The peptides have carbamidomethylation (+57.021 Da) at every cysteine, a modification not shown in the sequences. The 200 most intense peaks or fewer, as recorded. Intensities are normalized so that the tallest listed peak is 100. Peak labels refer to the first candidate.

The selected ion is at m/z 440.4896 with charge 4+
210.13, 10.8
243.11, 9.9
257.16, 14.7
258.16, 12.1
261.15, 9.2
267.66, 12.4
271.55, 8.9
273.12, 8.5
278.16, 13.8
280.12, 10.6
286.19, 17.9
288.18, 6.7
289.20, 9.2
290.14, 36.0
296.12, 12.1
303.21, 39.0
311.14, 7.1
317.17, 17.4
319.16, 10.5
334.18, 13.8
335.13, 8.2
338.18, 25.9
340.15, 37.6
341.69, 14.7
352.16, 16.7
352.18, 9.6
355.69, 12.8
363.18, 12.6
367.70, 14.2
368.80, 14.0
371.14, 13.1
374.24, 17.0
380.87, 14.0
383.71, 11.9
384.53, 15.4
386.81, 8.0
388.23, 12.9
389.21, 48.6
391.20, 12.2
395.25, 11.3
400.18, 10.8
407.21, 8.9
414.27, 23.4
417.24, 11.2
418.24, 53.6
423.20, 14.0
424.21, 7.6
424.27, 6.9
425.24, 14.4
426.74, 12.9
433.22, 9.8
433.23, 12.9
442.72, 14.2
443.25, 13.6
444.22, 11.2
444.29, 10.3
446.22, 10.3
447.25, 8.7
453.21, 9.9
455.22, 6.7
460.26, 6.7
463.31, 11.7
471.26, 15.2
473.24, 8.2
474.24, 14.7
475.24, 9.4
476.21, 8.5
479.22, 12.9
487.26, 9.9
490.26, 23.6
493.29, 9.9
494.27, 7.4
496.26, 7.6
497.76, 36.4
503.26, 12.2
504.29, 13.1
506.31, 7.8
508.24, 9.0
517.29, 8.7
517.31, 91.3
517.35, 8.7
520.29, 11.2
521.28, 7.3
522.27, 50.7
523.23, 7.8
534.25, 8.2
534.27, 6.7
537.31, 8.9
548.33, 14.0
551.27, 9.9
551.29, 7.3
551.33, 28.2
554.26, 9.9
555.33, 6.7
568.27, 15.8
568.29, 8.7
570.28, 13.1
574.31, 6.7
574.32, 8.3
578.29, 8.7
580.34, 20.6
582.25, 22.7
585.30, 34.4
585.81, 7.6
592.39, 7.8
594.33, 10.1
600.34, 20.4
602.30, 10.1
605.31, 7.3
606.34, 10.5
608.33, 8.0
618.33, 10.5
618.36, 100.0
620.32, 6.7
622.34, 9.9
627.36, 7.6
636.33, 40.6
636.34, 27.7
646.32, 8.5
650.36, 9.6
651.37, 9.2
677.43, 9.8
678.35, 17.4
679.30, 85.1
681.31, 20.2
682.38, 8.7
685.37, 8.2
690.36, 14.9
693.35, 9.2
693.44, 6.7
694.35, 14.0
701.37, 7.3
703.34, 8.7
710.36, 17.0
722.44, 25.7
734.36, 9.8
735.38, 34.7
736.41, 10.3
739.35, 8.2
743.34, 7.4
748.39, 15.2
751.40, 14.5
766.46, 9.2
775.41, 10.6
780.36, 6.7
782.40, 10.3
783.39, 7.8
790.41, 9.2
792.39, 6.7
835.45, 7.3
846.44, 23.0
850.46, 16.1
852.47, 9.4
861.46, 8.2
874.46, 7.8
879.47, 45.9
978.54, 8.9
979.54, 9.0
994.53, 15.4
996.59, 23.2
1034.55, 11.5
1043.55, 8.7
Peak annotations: 243.11 b2-NH3, 286.19 y2-NH3, 303.21 y2, 352.16 DVH internal, 355.69 b6 2+, 391.20 b7 2+, 418.24 y3, 423.20 DVHA internal, 474.24 b4, 475.24 b4 13C, 497.76 b9 2+, 517.31 y4, 585.30 y10-NH3 2+, 585.81 y10-NH3 2+ 13C, 600.34 y5-H2O, 618.36 y5, 682.38 a6, 710.36 b6, 861.46 y7-H2O, 879.47 y7, 978.54 y8, 979.54 y8 13C
ID: MKVDVHAVNFTVDRK - 99%
PTMs: none
Elemental formula: C77H127N23O22S
Error: +2.6 ppm
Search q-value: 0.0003
Observed mass: 1757.929 Da

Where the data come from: The sample was prepared from Flavobacterium johnsoniae. Digest: trypsin. MS instrument: timsTOF Pro.